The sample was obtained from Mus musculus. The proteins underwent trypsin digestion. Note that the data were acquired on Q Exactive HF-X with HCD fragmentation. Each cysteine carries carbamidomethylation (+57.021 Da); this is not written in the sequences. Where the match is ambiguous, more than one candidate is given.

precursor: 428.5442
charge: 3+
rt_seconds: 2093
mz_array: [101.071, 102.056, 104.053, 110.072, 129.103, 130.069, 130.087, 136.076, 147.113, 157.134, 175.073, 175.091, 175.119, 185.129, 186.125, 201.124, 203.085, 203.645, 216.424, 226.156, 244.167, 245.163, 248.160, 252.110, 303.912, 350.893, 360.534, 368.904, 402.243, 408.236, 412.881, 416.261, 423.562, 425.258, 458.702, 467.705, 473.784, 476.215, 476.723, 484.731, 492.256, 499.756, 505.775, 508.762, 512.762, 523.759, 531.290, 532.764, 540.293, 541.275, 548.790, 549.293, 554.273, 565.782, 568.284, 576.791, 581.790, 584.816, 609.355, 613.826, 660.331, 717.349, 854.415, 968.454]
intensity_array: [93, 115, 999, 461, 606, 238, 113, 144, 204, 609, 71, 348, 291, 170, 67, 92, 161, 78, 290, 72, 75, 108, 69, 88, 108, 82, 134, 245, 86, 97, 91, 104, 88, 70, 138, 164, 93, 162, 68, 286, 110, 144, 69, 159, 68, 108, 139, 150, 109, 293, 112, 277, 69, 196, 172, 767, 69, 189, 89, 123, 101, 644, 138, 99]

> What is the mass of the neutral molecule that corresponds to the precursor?
1282.611 Da, from (m/z − 1.00728) × 3.

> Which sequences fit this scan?
MALNHGEEQVR (0.99)

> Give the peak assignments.
- 101.071: immonium Q
- 102.056: immonium E
- 104.053: immonium M
- 110.072: immonium H
- 157.134: int AL-CO
- 175.091: a2
- 175.119: y1
- 185.129: int AL
- 203.085: b2
- 252.110: int NH
- 402.243: y3
- 476.215: y8-NH3^2
- 484.731: y8^2
- 531.290: y4
- 532.764: y9-NH3^2
- 541.275: y9^2
- 568.284: y10-NH3^2
- 576.791: y10^2
- 660.331: y5
- 717.349: y6
- 854.415: y7
- 968.454: y8

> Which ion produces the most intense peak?
The peak at m/z 104.053 comes from immonium M, that is, the immonium ion of methionine.

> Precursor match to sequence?
m/z (calc) = 428.5435; error = +1.5 ppm.

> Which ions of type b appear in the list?
b2.